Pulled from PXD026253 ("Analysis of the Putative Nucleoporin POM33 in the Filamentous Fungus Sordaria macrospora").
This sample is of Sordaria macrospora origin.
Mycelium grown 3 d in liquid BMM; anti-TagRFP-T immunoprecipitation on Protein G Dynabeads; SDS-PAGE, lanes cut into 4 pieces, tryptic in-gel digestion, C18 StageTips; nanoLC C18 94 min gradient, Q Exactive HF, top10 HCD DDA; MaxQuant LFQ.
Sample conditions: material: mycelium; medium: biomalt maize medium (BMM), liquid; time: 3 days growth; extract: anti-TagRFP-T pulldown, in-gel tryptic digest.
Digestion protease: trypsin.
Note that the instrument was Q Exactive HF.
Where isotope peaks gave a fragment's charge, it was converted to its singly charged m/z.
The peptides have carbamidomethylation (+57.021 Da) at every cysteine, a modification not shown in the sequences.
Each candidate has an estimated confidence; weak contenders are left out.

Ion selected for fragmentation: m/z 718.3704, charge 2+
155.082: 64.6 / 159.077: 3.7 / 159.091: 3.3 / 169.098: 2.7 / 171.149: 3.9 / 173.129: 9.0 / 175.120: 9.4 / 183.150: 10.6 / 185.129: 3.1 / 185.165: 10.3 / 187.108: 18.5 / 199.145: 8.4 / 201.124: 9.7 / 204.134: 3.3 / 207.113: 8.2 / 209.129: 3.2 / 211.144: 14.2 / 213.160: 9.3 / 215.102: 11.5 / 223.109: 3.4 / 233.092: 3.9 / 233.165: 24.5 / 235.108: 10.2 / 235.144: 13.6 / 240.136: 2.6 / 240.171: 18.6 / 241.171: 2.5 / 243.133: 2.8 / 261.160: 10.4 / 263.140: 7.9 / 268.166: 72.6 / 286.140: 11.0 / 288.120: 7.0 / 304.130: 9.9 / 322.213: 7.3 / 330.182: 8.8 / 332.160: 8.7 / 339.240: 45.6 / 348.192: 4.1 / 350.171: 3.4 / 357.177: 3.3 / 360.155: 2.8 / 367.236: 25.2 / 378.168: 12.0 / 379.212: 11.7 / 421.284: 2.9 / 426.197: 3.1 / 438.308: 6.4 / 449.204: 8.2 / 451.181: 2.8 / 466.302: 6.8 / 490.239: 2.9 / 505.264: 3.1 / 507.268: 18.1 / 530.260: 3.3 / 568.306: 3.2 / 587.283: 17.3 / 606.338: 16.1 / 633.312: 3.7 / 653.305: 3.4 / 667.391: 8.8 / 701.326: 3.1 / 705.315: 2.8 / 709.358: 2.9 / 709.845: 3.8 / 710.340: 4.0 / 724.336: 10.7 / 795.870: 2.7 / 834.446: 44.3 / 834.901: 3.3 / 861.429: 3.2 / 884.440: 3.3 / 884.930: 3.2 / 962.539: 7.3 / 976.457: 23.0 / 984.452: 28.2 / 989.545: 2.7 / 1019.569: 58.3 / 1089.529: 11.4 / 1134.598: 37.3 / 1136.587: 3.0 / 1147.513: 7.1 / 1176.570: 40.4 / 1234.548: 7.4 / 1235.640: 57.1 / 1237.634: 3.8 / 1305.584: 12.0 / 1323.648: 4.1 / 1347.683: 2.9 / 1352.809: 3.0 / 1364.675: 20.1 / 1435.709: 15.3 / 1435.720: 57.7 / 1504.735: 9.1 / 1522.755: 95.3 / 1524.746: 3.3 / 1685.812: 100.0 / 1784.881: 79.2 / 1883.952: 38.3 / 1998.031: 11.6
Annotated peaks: y1 +R 175.120, y3 +GF 379.212, y4 +Q 507.268, y5 +V 606.338, y7 +DL 834.446, y8 +K 962.539, y9 +G 1019.569, y10 +D 1134.598, y11 +T 1235.640, y12 +E 1364.675, y4-NH3 490.239, p-H2O 2+ 709.358, p-NH3 2+ 709.845, p 1435.720, p-NH3 2+ iso1 710.340
Shortlist:
* AETDGKDLVQGFR, 0.90
Modifications: none
Molecular formula: C61H98N18O22
Calculated monoisotopic mass: 1434.7103 Da
Precursor error: +11.1 ppm
Intensity explained: 24%
Bond coverage: 10 of 12
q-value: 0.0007
Protein match: Large ribosomal subunit protein uL4 C-terminal domain-containing protein (SMACR_02606, A0A8S9A057)
Taxon: Sordaria macrospora
Precursor neutral mass: 1434.726 Da
Cleavage: one end was not made by the enzyme